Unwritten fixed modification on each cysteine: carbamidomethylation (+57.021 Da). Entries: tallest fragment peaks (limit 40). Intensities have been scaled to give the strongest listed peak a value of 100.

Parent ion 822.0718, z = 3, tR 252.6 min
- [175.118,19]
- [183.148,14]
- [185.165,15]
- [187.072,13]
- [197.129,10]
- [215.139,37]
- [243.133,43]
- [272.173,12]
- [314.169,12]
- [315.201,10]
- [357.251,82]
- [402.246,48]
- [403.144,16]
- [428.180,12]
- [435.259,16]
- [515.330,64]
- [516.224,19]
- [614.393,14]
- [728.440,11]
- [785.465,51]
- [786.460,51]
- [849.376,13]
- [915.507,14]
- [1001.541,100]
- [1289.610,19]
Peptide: QSTQQFELTGEDVSEGNVINLR (90%)
Elemental formula: C103H166N30O40
Explained intensity: 63%
Bonds covered: 8 of 21
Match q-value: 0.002
Protein match: Thioredoxin-like protein 1 (TRIADDRAFT_30625, B3S7S6)
Observed mass: 2463.194 Da
Order not fixed by the main ion series: Q1-E7, L8-V13, S14-E15, N20-L21
Labelled peaks: y1 at 175.118, int GE at 187.072, int LT-18 at 197.129, int LT at 215.139, int EL at 243.133, y3 at 402.246, int TGED at 403.144, b4-17 at 428.180, y4 at 515.330, y5 at 614.393, y6 at 728.440, y7 at 785.465, b7 at 849.376, y9 at 1001.541

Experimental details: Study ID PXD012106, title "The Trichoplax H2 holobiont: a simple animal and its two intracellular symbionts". Sample species: Trichoplax sp. H2. Recorded for this sample: material: whole animals. The proteins were cleaved with trypsin. Recorded with HCD fragmentation (instrument: Q Exactive).